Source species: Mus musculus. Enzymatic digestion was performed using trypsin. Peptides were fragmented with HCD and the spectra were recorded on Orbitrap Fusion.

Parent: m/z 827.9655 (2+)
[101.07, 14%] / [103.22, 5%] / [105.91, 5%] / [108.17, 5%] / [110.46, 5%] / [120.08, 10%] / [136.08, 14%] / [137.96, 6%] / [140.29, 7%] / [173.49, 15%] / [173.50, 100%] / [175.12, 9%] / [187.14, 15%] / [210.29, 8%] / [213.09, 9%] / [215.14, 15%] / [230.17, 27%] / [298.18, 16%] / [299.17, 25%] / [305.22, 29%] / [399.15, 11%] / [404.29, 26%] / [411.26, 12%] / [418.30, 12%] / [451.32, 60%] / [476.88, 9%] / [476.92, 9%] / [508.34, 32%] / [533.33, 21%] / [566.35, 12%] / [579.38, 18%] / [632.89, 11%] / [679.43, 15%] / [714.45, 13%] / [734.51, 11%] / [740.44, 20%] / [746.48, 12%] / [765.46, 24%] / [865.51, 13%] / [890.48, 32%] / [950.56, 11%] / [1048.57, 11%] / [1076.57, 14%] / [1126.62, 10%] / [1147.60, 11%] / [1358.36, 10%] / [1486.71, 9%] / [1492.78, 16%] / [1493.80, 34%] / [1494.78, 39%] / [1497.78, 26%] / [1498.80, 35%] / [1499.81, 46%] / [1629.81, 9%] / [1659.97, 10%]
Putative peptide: (+304.21)-VELEDWAGK(+304.21) - 0.99
Modified residues: a TMTpro tag on the N-terminus and a TMTpro tag on K9
Chemical formula: C63[13C]14H121N13[15N]4O22
Intensity explained: 28%
Cleavages seen: 6 of 8
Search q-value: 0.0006
Protein: Fibrinogen alpha chain (Fga, E9PV24)
Precursor neutral mass: 1653.916 Da
Fragment annotation: whole tag at 305.22, b1+ at 404.29, y1+ at 451.32, y2+ at 508.34, b2+ at 533.33, y3+ at 579.38, y4+ at 765.46, b5+ at 890.48, a6+ at 1048.57, b6+ at 1076.57, b7+ at 1147.60